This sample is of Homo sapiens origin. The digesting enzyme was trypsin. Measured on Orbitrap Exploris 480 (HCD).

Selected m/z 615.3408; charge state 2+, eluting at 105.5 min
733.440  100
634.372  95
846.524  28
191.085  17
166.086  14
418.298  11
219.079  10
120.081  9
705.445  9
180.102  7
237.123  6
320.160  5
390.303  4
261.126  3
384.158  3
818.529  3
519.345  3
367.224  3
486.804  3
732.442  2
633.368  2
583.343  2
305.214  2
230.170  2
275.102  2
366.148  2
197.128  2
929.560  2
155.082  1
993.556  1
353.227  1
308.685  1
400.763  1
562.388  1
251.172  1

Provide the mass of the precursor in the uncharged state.
With 1.00728 as the proton mass, (m/z − 1.00728) × 2 = 1228.667 Da.

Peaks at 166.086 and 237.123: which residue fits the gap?
The interval measures 71.037 and matches alanine (A), residue mass 71.037.

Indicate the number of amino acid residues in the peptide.
8 amino acid residues.

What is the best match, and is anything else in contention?
[+304.2071]-ITDVIM[+15.9949]AF
ID confidence: 99%

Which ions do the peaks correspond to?
y1 at 166.09; y2 at 237.12; y3 at 384.16; b1 at 418.30; b2 at 519.35; b3 at 634.37; b4 at 733.44; b5 at 846.52; b6 at 993.56; y3-CH4SO at 320.16; y3-H2O at 366.15; b6-CH4SO at 929.56; a1 at 390.30; a4 at 705.45; a5 at 818.53; precursor-CH4SO²⁺ at 583.34; internal M[+15.9949]A-CO at 191.09; internal M[+15.9949]A at 219.08; internal IM[+15.9949] at 261.13; F immonium at 120.08; whole tag at 305.21

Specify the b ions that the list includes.
b1, b2, b3, b4, b5 and b6.